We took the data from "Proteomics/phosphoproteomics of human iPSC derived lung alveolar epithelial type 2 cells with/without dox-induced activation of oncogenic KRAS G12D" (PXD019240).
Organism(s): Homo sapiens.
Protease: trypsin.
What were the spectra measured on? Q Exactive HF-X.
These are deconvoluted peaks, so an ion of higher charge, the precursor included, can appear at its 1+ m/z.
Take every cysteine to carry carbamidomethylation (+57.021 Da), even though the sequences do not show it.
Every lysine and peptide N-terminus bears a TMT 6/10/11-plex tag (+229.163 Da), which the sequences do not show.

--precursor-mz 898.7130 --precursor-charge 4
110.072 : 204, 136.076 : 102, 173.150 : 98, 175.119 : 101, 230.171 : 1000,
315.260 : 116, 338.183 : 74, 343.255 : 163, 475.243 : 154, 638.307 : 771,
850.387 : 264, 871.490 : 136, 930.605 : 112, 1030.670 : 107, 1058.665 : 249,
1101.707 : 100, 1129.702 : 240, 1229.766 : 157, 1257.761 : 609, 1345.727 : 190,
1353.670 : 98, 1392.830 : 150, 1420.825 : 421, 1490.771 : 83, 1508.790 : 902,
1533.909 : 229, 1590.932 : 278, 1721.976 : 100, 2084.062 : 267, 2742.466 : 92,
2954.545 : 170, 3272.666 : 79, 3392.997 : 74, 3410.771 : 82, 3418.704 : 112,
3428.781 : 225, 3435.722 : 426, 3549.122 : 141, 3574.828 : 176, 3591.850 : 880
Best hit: LTEKQAQYLGMSCDGPFKPDHYRY
How sure: firm, 98%
Modifications: only the fixed ones; Monoisotopic mass: 3590.8259 Da; Cleavages seen: 14 of 23; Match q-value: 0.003; Order not fixed by the main ion series: T2-K4, S12-D14, G15-K18, P19-D20, H21-Y22
Ion assignments: 338.183 is y2, 638.307 is y4, 850.387 is y6, 1508.790 is y10, 343.255 is b1, 930.605 is b4, 1058.665 is b5, 1129.702 is b6, 1257.761 is b7, 1420.825 is b8, 1533.909 is b9, 1590.932 is b10, 1721.976 is b11, 2084.062 is b14, 2742.466 is b18, 2954.545 is b20, 3410.771 is b23, 1490.771 is y10-H2O, 315.260 is a1, 1030.670 is a5, 1101.707 is a6, 1229.766 is a7, 1392.830 is a8, 3591.850 is parent, 110.072 is imm. H, 136.076 is imm. Y, 230.171 is tag ion